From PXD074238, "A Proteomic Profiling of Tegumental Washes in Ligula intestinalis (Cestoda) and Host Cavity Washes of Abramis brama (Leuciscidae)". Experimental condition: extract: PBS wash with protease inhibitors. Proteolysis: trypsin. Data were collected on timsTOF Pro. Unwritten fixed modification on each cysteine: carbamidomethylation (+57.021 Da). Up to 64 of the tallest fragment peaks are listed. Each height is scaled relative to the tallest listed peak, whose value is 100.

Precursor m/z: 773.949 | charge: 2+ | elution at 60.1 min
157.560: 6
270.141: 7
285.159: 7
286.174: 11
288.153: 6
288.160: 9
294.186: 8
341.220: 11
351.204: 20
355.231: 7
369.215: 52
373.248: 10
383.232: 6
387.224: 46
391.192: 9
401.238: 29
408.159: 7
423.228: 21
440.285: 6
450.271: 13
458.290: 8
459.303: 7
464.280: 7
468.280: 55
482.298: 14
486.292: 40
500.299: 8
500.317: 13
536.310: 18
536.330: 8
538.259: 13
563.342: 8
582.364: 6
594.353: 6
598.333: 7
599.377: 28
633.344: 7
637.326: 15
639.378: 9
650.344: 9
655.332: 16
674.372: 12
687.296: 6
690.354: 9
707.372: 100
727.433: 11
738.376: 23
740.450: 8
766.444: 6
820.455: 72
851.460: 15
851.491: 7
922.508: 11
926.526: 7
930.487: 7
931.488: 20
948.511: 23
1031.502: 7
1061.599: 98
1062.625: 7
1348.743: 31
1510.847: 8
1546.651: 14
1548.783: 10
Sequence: VVSTVLQLGNIEFK
Match confidence: very strong, 99%
Other possibilities: n/a
Modifications: none; Formula: C71H119N17O21; Share of listed intensity explained: 64%; Backbone bonds with an ion: 11 of 13; Observed mass: 1545.883 Da; Stretches of unproven order: F13-K14
Peak labels: 286.174 = b3; 288.153 = int. VST; 294.186 = y2; 341.220 = int. VLQ; 355.231 = int. LQL; 369.215 = b4-H2O; 387.224 = b4; 401.238 = int. STVL; 423.228 = y3; 468.280 = b5-H2O; 486.292 = b5; 536.310 = y4; 599.377 = b6; 650.344 = y5; 690.354 = y6-NH3; 707.372 = y6; 727.433 = b7; 820.455 = y7; 931.488 = y8-NH3; 948.511 = y8; 1061.599 = y9; 1348.743 = y12